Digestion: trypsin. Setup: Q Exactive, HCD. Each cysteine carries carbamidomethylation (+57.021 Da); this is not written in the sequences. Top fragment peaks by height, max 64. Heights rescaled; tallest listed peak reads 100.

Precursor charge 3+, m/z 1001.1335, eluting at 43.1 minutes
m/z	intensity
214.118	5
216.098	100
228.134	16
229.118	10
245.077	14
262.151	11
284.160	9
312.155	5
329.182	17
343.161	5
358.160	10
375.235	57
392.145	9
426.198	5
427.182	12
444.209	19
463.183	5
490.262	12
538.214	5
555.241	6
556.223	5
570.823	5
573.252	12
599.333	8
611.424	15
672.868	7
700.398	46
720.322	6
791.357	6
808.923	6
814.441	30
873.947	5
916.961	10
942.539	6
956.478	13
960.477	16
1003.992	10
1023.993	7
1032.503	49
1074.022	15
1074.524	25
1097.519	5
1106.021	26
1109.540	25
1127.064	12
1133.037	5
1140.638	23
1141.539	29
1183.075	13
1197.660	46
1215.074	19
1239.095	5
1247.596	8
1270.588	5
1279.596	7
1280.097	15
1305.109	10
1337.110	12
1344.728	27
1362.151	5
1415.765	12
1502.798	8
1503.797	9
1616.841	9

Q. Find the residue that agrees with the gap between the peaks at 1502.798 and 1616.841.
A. The gap equals 114.043 and corresponds to asparagine (N), which has a residue mass of 114.043.

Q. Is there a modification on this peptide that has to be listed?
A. Yes. To report: oxidation on M8.

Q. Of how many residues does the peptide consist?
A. Residues: 28.

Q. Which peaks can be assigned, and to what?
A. b2 at 216.10; int(NL) at 228.13; int(LD) at 229.12; int(DE) at 245.08; y2 at 262.15; b3-17 at 312.16; b3 at 329.18; int(NLD) at 343.16; int(LDE) at 358.16; y3 at 375.24; int(DEF) at 392.15; b4-18 at 426.20; b4-17 at 427.18; b4 at 444.21; int(DEFA) at 463.18; y4 at 490.26; b5-18 at 555.24; b5-17 at 556.22; y10(2+) at 570.82; b5 at 573.25; y11(2+) at 599.33; y12(2+) at 672.87; y6 at 700.40; b6 at 720.32; b7 at 791.36; y15(2+) at 808.92; y7 at 814.44; y17(2+) at 916.96; y8 at 942.54; y18(2+) at 960.48; y19(2+) at 1003.99; y20-17(2+) at 1023.99; y20(2+) at 1032.50; y21-64(2+) at 1074.02; y21-64(2+) iso1 at 1074.52; y21(2+) at 1106.02; y22-64(2+) at 1109.54; y22-17(2+) at 1133.04; y10 at 1140.64; y22(2+) at 1141.54; y23-64(2+) at 1183.08; y11 at 1197.66; y23(2+) at 1215.07; y24-64(2+) at 1247.60; y24-18(2+) at 1270.59; y24(2+) at 1279.60; y24(2+) iso1 at 1280.10; y25-64(2+) at 1305.11; y25(2+) at 1337.11; y12 at 1344.73; y13 at 1415.77; y14 at 1502.80; y14 iso1 at 1503.80; y15 at 1616.84

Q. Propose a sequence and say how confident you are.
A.
- TNLDEFAM[Oxidation]GSSSENSAFGPTKNPLDLSR (0.99)

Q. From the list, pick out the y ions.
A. y2, y3, y4, y6, y7, y8, y10, y11, y12, y13, y14, y15, y17, y18, y19, y20, y21, y22, y23, y24 and y25.

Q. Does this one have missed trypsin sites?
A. Count: 1. Location: after K21.

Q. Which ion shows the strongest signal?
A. The peak at m/z 216.098 belongs to b2, i.e. the first 2 residues (TN), charge 1+.

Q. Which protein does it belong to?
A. Glutamyl-tRNA(Gln) amidotransferase subunit A (gatA, B5Y6V0, Coprothermobacter proteolyticus), residues 116 to 143.